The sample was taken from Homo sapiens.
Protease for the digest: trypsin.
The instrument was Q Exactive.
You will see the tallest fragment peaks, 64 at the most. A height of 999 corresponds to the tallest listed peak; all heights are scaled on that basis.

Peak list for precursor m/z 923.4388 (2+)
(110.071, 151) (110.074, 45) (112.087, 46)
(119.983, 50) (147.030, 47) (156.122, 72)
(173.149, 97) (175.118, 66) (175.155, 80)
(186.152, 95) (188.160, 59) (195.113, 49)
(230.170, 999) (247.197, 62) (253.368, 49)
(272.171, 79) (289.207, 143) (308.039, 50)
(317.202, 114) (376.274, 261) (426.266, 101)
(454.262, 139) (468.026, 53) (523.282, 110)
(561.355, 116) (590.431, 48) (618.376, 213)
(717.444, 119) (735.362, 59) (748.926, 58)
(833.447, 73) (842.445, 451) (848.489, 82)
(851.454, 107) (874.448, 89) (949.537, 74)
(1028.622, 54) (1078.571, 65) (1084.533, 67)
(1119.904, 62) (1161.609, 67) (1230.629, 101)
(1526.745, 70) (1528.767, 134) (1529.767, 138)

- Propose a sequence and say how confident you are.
  1) [+229.1629]-SHS[+79.9663]M[+15.9949]ETMVGGQK[+229.1629] (prob. 0.99)

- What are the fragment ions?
  - imm(H), 110.071
- tag ion, 230.170
- a1, 289.207
- b1, 317.202
- y1, 376.274
- a2, 426.266
- b2, 454.262
- b3-H3PO4, 523.282
- y3, 561.355
- y4, 618.376
- y5, 717.444
- y6, 848.489
- parent-H3PO4++, 874.448
- y7, 949.537
- y8, 1078.571
- y9-CH4SO, 1161.609